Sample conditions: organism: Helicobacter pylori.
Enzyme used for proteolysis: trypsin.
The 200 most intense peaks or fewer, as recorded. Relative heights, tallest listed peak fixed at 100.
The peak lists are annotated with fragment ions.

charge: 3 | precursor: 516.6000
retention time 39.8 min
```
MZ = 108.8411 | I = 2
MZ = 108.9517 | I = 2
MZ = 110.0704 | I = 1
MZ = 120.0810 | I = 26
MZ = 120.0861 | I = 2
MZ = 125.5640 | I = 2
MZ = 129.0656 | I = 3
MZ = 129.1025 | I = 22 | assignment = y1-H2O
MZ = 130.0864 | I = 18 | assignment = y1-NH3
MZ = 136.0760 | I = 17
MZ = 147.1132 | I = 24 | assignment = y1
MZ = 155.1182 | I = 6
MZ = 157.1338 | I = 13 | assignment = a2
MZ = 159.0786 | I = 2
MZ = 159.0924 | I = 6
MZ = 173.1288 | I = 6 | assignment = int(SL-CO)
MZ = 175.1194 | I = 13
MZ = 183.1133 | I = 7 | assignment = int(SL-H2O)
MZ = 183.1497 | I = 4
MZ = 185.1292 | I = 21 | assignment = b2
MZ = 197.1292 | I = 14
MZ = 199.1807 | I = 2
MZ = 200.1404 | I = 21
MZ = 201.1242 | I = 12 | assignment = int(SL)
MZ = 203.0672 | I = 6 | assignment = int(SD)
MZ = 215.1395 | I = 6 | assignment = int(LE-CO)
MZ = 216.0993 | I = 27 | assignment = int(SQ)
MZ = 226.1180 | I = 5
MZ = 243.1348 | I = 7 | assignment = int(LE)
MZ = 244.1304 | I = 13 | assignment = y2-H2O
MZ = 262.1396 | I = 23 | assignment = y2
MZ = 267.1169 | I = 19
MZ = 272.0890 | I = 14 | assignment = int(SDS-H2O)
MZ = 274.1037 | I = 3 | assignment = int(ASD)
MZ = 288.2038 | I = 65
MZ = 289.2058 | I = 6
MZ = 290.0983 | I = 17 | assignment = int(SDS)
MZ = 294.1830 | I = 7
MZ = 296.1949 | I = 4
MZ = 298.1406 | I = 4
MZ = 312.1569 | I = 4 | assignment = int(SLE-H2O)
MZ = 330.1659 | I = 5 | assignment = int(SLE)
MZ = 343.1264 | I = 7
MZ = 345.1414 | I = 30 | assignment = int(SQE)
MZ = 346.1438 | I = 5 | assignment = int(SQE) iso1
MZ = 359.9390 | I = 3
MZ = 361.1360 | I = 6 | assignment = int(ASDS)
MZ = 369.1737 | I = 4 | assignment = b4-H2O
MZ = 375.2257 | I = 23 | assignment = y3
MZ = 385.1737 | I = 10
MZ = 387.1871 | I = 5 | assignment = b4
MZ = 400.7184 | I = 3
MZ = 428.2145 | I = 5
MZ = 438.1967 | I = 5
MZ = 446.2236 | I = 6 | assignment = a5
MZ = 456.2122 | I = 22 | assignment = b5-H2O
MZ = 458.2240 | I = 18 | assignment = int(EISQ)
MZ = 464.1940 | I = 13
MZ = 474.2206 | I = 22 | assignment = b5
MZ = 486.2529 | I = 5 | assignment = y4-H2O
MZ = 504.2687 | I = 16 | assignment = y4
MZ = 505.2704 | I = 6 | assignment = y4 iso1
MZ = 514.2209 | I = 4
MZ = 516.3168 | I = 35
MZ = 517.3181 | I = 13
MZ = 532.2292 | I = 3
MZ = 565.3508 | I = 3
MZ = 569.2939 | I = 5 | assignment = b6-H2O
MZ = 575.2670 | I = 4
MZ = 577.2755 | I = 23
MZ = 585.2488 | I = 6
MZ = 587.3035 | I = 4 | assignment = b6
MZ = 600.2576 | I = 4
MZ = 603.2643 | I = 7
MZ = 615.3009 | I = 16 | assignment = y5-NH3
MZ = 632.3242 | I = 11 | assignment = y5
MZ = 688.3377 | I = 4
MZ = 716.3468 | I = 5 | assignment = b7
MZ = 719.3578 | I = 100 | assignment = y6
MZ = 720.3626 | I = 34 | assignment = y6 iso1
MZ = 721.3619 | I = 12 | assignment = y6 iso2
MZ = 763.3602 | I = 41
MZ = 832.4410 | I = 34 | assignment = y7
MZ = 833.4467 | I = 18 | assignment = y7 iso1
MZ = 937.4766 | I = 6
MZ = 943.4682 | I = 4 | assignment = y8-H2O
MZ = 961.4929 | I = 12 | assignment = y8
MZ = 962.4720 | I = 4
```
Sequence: IASDSLEISQEIDK
How sure: 99%
Chemical formula: C65H110N16O27 | Monoisotopic mass: 1546.7726 Da | Mass error: +3.6 ppm | Matched intensity: 61% | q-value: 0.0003